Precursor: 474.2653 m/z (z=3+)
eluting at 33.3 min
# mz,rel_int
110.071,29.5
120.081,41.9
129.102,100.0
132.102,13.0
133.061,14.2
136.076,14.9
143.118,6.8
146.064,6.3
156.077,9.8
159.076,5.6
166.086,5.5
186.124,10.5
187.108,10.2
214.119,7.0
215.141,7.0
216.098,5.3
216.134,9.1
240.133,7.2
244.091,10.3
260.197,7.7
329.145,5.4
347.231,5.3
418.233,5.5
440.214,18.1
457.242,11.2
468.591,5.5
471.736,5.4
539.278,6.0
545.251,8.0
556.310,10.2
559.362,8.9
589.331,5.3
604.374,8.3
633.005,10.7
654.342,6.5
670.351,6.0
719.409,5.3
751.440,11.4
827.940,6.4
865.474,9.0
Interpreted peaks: {"132.10": "y1", "260.20": "y2", "347.23": "y3", "604.37": "y5", "751.44": "y6", "865.47": "y7", "589.33": "y10 2+", "457.24": "b4", "556.31": "b5", "670.35": "b6", "440.21": "b4-NH3", "539.28": "b5-NH3", "216.13": "a2", "468.59": "parent-NH3 3+", "329.15": "int DVN", "120.08": "imm(F)"}
Proposed peptide: KDVNVNFEKSKL
Certainty: 0.99
Precursor mass error: +1.3 ppm
Intensity explained: 36%
Backbone bonds with an ion: 8 of 11
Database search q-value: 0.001
Protein match: Prostaglandin E synthase 3 (PTGES3, Q15185)
Position in protein: 25-36
Taxon: Homo sapiens
Observed mass: 1419.774 Da

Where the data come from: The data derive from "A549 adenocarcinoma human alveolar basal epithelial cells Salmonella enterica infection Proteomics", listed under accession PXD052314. Organisms in this study: Escherichia coli and Homo sapiens. Experimental condition: strain: A549; material: cells. The peptides were measured without protease digestion. Fragment spectra were generated by HCD and measured on Orbitrap Exploris 480.